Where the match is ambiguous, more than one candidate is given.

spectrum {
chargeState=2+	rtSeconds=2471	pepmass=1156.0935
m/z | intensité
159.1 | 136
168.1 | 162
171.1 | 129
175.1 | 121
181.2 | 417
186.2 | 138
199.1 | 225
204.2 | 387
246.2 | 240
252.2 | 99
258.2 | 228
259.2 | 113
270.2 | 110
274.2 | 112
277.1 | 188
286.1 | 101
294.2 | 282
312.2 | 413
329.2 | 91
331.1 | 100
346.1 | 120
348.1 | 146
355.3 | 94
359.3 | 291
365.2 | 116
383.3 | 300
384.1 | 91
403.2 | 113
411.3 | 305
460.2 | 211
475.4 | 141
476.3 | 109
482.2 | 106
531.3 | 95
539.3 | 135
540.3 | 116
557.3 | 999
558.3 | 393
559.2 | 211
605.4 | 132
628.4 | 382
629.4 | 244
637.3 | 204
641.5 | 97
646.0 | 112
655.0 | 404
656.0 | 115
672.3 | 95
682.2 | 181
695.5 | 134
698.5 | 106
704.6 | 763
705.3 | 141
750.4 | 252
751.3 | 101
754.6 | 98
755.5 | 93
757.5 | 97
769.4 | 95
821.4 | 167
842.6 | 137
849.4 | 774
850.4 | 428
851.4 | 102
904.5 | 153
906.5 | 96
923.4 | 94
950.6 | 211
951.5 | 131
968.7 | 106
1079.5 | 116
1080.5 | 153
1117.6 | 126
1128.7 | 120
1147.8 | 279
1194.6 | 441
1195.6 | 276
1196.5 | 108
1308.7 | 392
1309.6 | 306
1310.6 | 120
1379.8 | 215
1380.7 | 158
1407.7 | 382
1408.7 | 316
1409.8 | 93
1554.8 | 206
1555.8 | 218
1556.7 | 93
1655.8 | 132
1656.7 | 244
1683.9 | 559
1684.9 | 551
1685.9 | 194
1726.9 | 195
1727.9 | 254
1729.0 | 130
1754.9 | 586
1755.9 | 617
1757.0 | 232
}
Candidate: RFVCMLVTEDNVFEAPTLVK
Estimated confidence: firm, 99%
Alternative assignments: none close
Theoretical neutral mass: 2310.1752 Da
Precursor error: -1.2 ppm
Explained intensity: 52%
Backbone bonds with an ion: 15 of 19
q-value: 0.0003
From protein: CD166 antigen (Alcam, Q61490)
Position in protein: 110-129
Organism: Mus musculus
Observed mass: 2310.172 Da
Order taken from the database: R1-V3, C4-M5, V19-K20
Peak annotations:
246.2,y2
359.3,y3
460.2,y4
557.3,y5
628.4,y6
757.5,y7
904.5,y8
1117.6,y10
403.2,b3
637.3,b5
750.4,b6
849.4,b7
950.6,b8
1079.5,b9
1194.6,b10
1308.7,b11
655.0,b11++
1407.7,b12
704.6,b12++
1554.8,b13
1683.9,b14
1754.9,b15
286.1,b2-H2O
1655.8,a14
558.3,y5 isotope
751.3,b6 isotope
850.4,b7 isotope
951.5,b8 isotope
1195.6,b10 isotope
1309.6,b11 isotope
1408.7,b12 isotope
1555.8,b13 isotope
1684.9,b14 isotope
1755.9,b15 isotope

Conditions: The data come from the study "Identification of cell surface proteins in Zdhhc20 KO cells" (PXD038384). The sample was taken from Mus musculus. Sample details: material: pancreatic cancer cells; genotype: wild type (parental); extract: cell surface biotinylation enrichment. The proteins were cleaved with trypsin. Fragment spectra were generated by HCD and measured on Orbitrap Fusion Lumos. Fragment m/z values are accurate only to about 0.5.